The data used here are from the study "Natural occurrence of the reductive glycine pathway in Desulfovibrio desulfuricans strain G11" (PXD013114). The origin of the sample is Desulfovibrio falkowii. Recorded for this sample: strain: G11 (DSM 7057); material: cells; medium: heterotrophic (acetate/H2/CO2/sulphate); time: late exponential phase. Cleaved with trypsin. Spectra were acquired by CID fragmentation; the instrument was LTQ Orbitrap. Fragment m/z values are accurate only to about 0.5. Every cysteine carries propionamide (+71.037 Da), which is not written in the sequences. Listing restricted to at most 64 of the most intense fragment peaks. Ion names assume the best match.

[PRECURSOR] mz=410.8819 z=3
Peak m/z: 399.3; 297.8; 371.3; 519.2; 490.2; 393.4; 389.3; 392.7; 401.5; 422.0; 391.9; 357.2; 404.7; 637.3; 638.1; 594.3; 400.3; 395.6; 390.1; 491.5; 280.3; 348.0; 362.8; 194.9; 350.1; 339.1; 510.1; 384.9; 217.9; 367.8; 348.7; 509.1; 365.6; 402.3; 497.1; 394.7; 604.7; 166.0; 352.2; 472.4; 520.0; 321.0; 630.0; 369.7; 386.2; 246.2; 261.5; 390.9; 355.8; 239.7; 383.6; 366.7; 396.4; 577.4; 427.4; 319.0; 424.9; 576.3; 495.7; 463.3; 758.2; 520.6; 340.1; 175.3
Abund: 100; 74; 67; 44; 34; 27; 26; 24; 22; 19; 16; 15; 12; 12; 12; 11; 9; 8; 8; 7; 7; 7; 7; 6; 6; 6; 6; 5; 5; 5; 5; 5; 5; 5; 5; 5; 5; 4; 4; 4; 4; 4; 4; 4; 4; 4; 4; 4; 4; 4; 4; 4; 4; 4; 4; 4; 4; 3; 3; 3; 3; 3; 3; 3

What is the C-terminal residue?
That is arginine (R).

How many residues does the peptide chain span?
Its length is 10 residues.

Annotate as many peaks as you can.
389.3: y3
490.2: y4
637.3: y5
519.2: y8²⁺
391.9: y9³⁺
594.3: b5
297.8: b5²⁺
371.3: b6²⁺
422.0: b7²⁺
390.1: y3 M+1

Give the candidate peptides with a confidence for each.
#1 GHRQDFTTIR | confident, 99%

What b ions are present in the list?
b5, b6 and b7.

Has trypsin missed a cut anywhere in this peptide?
Cleavage did not occur after R3; the total is 1.